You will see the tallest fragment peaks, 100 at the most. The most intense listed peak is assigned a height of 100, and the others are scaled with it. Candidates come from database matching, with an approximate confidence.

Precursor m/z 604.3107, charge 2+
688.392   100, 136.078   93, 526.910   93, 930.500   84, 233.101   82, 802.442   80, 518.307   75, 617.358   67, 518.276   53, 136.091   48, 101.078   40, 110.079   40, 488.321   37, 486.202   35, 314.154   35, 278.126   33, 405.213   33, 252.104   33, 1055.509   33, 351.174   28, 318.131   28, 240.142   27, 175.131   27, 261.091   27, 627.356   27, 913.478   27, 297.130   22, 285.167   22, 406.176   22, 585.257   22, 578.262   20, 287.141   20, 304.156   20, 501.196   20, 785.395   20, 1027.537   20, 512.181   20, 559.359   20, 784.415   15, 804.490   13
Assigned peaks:
136.078,Y immonium
261.091,b2-NH3
287.141,y2-NH3
304.156,y2
405.213,y3
406.176,b3
617.358,y5
688.392,y6
785.395,b7-H2O
802.442,y7
913.478,y8-NH3
930.500,y8
Assignment: YNQNAVLTRE
Assignment confidence: secure, 99%
Calculated monoisotopic mass: 1206.5993 Da
Precursor mass error: +6.2 ppm
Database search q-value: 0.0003
Taxon: Helicobacter pylori

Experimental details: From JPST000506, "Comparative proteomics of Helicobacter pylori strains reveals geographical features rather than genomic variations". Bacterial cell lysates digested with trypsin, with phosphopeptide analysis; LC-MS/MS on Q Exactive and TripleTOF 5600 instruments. Sample details: organism: Helicobacter pylori. enzyme=trypsin.